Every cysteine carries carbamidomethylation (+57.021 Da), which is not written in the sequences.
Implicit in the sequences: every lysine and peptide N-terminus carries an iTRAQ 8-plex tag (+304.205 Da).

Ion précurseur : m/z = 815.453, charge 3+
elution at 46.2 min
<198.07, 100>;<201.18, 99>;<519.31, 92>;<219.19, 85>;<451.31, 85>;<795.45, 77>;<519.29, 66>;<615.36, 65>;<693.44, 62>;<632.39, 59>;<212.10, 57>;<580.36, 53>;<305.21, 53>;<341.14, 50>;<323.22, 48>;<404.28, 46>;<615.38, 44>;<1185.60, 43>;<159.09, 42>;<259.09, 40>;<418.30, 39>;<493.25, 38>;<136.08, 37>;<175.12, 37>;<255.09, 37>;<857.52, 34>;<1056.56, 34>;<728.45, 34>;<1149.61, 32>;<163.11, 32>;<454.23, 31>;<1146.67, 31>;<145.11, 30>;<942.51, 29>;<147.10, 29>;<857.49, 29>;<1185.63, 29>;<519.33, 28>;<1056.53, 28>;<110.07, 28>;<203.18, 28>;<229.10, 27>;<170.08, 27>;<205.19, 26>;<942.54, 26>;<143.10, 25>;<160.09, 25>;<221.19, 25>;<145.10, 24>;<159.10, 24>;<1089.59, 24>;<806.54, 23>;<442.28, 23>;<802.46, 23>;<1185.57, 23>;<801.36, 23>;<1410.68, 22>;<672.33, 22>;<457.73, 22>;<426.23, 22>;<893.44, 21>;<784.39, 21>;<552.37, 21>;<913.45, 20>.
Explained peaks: y1 +K at 451.31, y2 +E at 580.36, y3 +I at 693.44, y4 +I at 806.54, y7 +PNE at 1146.67, b1 +V at 404.28, b2 +D at 519.31, b3 +I at 632.39, b4 +Y at 795.45, b5 +F at 942.54, b6 +N at 1056.56, b7 +E at 1185.60, imm Y at 136.08
Proposed sequence: VDIYFNEIPNEIIEK (confidence 0.99)
Modified residues: only the fixed ones
Elemental formula: C99[13C]14H178N24[15N]2O33
Monoisotopic mass: 2443.3460 Da
Backbone bonds with an ion: 12 of 14
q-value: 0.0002
Taxon: Arachis hypogaea
Neutral mass: 2443.337 Da
Order not fixed by the main ion series: P9-E11

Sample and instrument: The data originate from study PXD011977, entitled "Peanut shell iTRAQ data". The sample was sourced from Arachis hypogaea. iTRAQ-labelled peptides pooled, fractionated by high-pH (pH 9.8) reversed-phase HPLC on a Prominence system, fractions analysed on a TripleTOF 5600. The enzyme used for digestion was trypsin. Instrument: TripleTOF 5600.